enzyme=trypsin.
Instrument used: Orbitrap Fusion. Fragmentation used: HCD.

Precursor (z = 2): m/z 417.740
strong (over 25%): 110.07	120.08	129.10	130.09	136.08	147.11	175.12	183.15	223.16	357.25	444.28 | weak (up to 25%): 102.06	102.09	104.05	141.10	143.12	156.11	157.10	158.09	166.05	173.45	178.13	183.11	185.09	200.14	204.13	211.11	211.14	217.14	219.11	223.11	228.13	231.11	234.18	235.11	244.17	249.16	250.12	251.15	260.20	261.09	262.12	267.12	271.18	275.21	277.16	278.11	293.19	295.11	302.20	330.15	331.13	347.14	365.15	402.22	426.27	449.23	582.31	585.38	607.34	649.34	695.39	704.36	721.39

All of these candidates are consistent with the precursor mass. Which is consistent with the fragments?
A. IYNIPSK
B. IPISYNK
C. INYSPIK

The answer is INYSPIK, option C. Matched ions (b and y): 4 for A, 3 for B and 7 for C.

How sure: very strong, 99%
Fragment matches: y1 at 147.11; y2 at 260.20; y3 at 357.25; y4 at 444.28; y5 at 607.34; y6 at 721.39; b2 at 228.13; y1-18 at 129.10; y1-17 at 130.09; y4-18 at 426.27; y6-17 at 704.36; b2-17 at 211.11; a2 at 200.14; int. NYS-18 at 347.14; int. NYS at 365.15; Y immonium at 136.08